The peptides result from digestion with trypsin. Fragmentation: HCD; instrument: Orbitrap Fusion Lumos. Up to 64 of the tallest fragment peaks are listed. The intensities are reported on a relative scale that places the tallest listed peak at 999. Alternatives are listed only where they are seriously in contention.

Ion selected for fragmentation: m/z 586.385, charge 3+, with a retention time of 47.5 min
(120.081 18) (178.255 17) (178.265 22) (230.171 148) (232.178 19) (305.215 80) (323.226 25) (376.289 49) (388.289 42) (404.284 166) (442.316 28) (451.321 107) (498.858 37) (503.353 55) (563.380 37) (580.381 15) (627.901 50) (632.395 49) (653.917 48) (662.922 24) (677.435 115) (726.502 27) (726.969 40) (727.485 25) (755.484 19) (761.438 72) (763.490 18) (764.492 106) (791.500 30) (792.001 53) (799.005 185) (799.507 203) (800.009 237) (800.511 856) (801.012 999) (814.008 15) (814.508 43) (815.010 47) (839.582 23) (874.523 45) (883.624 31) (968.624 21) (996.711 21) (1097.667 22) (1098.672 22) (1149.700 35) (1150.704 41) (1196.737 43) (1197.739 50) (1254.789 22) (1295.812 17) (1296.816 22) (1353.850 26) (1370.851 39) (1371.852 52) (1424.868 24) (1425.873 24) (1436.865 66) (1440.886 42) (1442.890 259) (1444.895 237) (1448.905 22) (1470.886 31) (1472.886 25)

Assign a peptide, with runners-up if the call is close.
1. [+304.2071]-VVEEIK[+304.2071]K[+304.2071], probability 98%

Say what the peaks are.
y1: 451.321
y2: 883.624
y2^2: 442.316
y3: 996.711
y3^2: 498.858
y4^2: 563.380
y5: 1254.789
y5^2: 627.901
y6^2: 677.435
b1: 404.284
b2: 503.353
b3: 632.395
b4: 761.438
b5: 874.523
b6^2: 653.917
a1: 376.289
parent-18^3: 580.381
intact tag: 305.215

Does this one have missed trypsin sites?
Yes, 1; the enzyme did not cut after K6.

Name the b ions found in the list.
b1, b2, b3, b4, b5 and b6.

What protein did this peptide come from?
Mitochondrial 10-formyltetrahydrofolate dehydrogenase (Aldh1l2, Q8K009), residues 748 to 754 (other genes whose proteins hold it: 1).